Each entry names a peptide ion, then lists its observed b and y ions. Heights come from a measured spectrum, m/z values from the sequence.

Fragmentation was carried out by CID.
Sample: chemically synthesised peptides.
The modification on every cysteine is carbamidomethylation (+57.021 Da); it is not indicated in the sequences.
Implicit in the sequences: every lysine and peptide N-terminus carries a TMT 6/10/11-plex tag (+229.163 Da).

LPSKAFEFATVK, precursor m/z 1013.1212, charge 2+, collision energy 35
343.254; 800 [b1] / 376.276; 1200 [y1] / 475.344; 500 [y2] /
576.392; 700 [y3] / 616.376; 200 [b7^2] / 647.429; 500 [y4] /
689.910; 200 [b8^2] / 725.429; 300 [b9^2] / 749.955; 200 [y9^2] /
775.953; 400 [b10^2] / 793.471; 100 [y10^2] / 794.497; 1100 [y5] /
825.487; 200 [b11^2] / 841.998; 9999 [y11^2] / 884.597; 500 [b4] /
923.540; 400 [y6] / 955.634; 500 [b5] / 1070.608; 600 [y7] /
1102.703; 400 [b6] / 1141.646; 700 [y8] / 1231.745; 1100 [b7] /
1378.813; 500 [b8] / 1449.851; 800 [b9] / 1498.903; 100 [y9] /
1550.898; 600 [b10] / 1585.935; 100 [y10] / 1649.967; 800 [b11] /
1682.988; 3200 [y11]

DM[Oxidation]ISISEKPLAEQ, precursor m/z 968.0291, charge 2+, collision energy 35
345.197; 2978 [b1] / 460.240; 213 [y4] / 492.233; 745 [b2] /
557.293; 2234 [y5] / 605.317; 851 [b3] / 689.886; 2978 [b8^2] /
692.349; 958 [b4] / 722.416; 213 [y11^2] / 738.413; 319 [b9^2] /
794.955; 5214 [b10^2] / 795.934; 1170 [y12^2] / 805.433; 1277 [b5] /
830.473; 5746 [b11^2] / 892.465; 745 [b6] / 894.995; 9999 [b12^2] /
914.551; 8510 [y6] / 1021.507; 1701 [b7] / 1043.593; 745 [y7] /
1130.625; 4043 [y8] / 1243.710; 851 [y9] / 1330.742; 2340 [y10] /
1378.765; 1915 [b8] / 1443.826; 745 [y11] / 1590.861; 1701 [y12]

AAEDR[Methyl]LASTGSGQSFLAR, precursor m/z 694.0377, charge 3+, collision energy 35
246.156; 100 [y2] / 301.207; 600 [b1] / 359.240; 300 [y3] /
372.244; 1100 [b2] / 393.719; 800 [b5^2] / 433.230; 100 [y8^2] /
450.261; 500 [b6^2] / 461.741; 200 [y9^2] / 485.780; 900 [b7^2] /
501.287; 3601 [b3] / 506.309; 400 [y4] / 512.265; 100 [y10^2] /
529.296; 500 [b8^2] / 555.781; 200 [y11^2] / 579.819; 900 [b9^2] /
591.299; 400 [y12^2] / 593.341; 900 [y5] / 608.330; 700 [b10^2] /
616.314; 4799 [b4] / 647.841; 300 [y13^2] / 651.846; 1300 [b11^2] /
680.357; 1800 [b12^2] / 721.399; 500 [y6] / 732.900; 5800 [y14^2] /
744.386; 1600 [b13^2] / 778.421; 2800 [y7] / 787.902; 2700 [b14^2] /
790.413; 9999 [y15^2] / 854.934; 400 [y16^2] / 861.436; 3798 [b15^2] /
865.453; 1100 [y8] / 890.453; 1899 [y17^2] / 899.515; 200 [b6] /
917.978; 4299 [b16^2] / 922.474; 2400 [y9] / 953.497; 2800 [b17^2] /
970.552; 200 [b7] / 1023.522; 800 [y10] / 1057.584; 200 [b8] /
1110.554; 1300 [y11] / 1158.632; 200 [b9] / 1181.591; 900 [y12] /
1294.675; 800 [y13]

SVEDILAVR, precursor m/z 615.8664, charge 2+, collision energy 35
175.119; 300 [y1] / 274.187; 100 [y2] / 317.202; 600 [b1] /
345.224; 200 [y3] / 408.235; 200 [y7^2] / 416.271; 600 [b2] /
458.309; 300 [y4] / 545.313; 1100 [b3] / 571.393; 9999 [y5] /
660.340; 9901 [b4] / 686.420; 1000 [y6] / 773.424; 2600 [b5] /
815.462; 700 [y7] / 886.508; 1700 [b6] / 914.531; 800 [y8] /
957.545; 2500 [b7] / 1056.614; 1300 [b8]